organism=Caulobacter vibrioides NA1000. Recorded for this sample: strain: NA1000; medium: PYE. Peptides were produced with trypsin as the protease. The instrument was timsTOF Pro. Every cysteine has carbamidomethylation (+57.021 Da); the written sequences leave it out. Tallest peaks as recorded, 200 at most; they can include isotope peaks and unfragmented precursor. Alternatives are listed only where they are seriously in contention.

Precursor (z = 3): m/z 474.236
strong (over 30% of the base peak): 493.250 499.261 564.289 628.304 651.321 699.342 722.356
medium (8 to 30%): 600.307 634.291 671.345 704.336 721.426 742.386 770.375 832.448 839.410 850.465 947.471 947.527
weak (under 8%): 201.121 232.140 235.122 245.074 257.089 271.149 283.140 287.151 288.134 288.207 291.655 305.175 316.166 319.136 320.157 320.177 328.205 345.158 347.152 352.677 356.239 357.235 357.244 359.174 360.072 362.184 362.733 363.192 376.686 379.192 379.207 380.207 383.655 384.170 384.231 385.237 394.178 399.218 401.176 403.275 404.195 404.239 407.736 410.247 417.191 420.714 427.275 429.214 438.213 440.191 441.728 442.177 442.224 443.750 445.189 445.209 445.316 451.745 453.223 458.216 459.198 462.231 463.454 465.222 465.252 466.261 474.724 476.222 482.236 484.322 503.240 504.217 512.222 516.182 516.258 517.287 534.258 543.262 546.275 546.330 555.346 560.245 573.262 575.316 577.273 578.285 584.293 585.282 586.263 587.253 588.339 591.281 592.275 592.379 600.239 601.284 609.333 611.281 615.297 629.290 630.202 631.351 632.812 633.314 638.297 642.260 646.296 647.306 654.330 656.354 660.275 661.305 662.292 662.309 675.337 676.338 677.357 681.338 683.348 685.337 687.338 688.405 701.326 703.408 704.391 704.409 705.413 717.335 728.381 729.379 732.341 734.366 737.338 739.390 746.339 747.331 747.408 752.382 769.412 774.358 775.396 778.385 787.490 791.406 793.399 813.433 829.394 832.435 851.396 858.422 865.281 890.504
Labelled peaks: 379.207 -> y3 +GFR | 493.250 -> y4 +N | 564.289 -> y5 +A | 651.321 -> y6 +S | 722.356 -> y7 +A | 793.399 -> y8 +A | 271.149 -> b3 +RGG | 384.231 -> b4 +L | 499.261 -> b5 +D | 628.304 -> b6 +E | 699.342 -> b7 +A | 770.375 -> b8 +A | 429.214 -> b9(2+) +S | 362.184 -> y3-17 | 476.222 -> y4-17 | 633.314 -> y6-18 | 634.291 -> y6-17 | 704.336 -> y7-18 | 352.677 -> y7-18(2+) | 482.236 -> b5-17 | 611.281 -> b6-17 | 681.338 -> b7-18 | 376.686 -> b8-18(2+) | 839.410 -> b9-18 | 356.239 -> a4 | 600.307 -> a6 | 671.345 -> a7 | 742.386 -> a8
Best match: RGGLDEAASANGFR - near certain, 99%
Chemical formula: C58H93N21O21 | Calculated mass: 1419.6855 Da | Share of listed intensity explained: 59% | Bond coverage: 9 of 13 | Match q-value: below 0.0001 | Neutral mass: 1419.686 Da | Stretches of unproven order: R1-G3, G12-R14